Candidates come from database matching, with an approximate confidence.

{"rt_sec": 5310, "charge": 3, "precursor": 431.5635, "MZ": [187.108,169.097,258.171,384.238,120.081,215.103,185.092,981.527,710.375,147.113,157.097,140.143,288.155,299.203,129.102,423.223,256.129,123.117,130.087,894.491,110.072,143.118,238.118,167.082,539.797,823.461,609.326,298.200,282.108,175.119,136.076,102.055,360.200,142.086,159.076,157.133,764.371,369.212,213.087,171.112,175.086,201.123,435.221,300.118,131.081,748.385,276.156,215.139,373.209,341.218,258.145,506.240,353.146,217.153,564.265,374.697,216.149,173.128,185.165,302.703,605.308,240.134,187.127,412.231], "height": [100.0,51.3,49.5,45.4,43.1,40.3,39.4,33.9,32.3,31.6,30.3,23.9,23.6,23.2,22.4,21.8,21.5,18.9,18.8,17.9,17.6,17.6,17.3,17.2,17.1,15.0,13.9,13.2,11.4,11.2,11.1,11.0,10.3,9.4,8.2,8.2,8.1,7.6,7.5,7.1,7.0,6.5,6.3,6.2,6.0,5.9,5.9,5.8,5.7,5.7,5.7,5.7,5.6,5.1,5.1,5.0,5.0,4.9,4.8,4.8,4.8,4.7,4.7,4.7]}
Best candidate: VDPSAITK[+58.0055]FEK [favoured]
Annotated peaks: a2 (187.108) | Imm-F (120.081) | b2 (215.103) | y8 (981.527) | y5 (710.375) | y1 (147.113) | y1-H2O (129.102) | y3 (423.223) | int PSA (256.129) | y1-NH3 (130.087) | y7 (894.491) | int PSA-H2O (238.118) | y9++ (539.797) | y6 (823.461) | y4 (609.326) | int DPS-H2O (282.108) | Imm-E (102.055) | y9+++ (360.200) | int PSAI (369.212) | int TK[+58.0055]F (435.221) | int DPS (300.118) | y2 (276.156) | int SAIT (373.209) | y2-H2O (258.145) | int TK[+58.0055]FE (564.265) | y6++ (412.231)

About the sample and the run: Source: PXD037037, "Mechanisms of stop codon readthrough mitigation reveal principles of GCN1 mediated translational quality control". The study's record names Caenorhabditis elegans and Homo sapiens. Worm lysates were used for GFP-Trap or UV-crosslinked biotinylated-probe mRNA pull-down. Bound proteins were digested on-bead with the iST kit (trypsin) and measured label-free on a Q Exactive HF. The protein sample was treated with trypsin for digestion. Recorded with HCD fragmentation (instrument: Q Exactive HF).